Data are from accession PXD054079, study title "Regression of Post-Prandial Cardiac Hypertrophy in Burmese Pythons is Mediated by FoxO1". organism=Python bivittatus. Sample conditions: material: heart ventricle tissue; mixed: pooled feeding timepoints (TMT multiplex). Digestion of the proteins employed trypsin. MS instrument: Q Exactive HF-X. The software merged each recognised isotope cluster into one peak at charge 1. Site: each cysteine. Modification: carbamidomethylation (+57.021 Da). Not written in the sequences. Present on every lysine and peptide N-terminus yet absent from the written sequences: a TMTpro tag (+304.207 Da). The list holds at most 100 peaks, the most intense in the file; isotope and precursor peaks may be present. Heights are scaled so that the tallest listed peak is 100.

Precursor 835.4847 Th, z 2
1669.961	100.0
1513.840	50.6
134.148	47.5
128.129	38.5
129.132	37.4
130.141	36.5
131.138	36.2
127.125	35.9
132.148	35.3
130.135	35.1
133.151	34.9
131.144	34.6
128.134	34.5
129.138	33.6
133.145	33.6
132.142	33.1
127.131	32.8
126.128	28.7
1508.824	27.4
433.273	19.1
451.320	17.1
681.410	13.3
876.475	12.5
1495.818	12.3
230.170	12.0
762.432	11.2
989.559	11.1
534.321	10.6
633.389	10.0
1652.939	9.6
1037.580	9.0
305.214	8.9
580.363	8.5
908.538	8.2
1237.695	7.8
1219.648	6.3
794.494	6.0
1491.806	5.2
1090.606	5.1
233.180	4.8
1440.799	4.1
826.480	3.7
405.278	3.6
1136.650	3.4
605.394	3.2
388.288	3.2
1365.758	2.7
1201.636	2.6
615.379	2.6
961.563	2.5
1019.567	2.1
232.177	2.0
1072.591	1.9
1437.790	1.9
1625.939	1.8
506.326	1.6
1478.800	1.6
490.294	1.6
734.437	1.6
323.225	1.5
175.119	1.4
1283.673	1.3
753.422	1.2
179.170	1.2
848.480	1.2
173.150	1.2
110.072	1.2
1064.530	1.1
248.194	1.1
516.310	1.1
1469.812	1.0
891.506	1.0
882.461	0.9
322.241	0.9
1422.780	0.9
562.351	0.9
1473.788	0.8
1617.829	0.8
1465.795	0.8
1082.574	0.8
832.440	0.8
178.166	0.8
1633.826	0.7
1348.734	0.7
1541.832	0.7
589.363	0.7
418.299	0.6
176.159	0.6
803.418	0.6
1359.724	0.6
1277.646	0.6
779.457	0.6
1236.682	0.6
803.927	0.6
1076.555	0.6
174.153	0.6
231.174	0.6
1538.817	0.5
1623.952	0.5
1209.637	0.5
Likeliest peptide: QTVENLTEK
Confidence in the match: 0.99
Modified residues: only the fixed ones
Formula: C60[13C]14H126N14[15N]4O24
Monoisotopic mass: 1668.9543 Da
Precursor mass error: +0.3 ppm
Explained intensity: 83%
Bond coverage: 8 of 8
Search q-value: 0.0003
Observed mass: 1668.955 Da
Fragment annotation:
tag reporter: 126.13
tag reporter: 127.13
tag reporter: 127.13
tag reporter: 128.13
tag reporter: 128.13
tag reporter: 129.13
tag reporter: 129.14
tag reporter: 130.14
tag reporter: 130.14
tag reporter: 131.14
tag reporter: 131.14
tag reporter: 132.14
tag reporter: 132.15
tag reporter: 133.15
tag reporter: 133.15
tag reporter: 134.15
cleaved tag: 305.21
a_1: 405.28
b_1: 433.27
y_1: 451.32
a_2: 506.33
b_2-18: 516.31
b_2: 534.32
y_2-18: 562.35
y_2: 580.36
a_3: 605.39
b_3-18: 615.38
b_3: 633.39
y_3: 681.41
a_4: 734.44
b_4: 762.43
y_4: 794.49
parent-18^2+: 826.48
a_5: 848.48
b_5: 876.48
y_5-17: 891.51
y_5: 908.54
a_6: 961.56
b_6: 989.56
y_6-18: 1019.57
y_6: 1037.58
b_7-18: 1072.59
b_7: 1090.61
y_7: 1136.65
b_8-18: 1201.64
b_8: 1219.65
y_8: 1237.70
parent: 1669.96